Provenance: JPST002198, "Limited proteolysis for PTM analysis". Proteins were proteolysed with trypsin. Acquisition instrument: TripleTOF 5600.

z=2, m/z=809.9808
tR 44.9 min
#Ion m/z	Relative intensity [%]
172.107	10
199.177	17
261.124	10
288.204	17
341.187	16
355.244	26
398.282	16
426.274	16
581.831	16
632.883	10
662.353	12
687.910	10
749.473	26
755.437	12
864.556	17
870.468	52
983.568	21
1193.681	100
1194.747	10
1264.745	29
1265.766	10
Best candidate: LLQAPLIDQPLELR, probability 0.90
Theoretical neutral mass: 1617.9454 Da | Error: +1.0 ppm | Intensity explained: 58% | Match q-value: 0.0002 | Protein's organism: Escherichia coli | Measured neutral mass: 1617.947 Da | Order not fixed by the main ion series: L1-Q3, P5-L6, Q9-E12, L13-R14
Interpreted peaks: 288.204 -> y2; 755.437 -> y6; 870.468 -> y7; 983.568 -> y8; 1193.681 -> y10; 1264.745 -> y11; 426.274 -> b4; 199.177 -> a2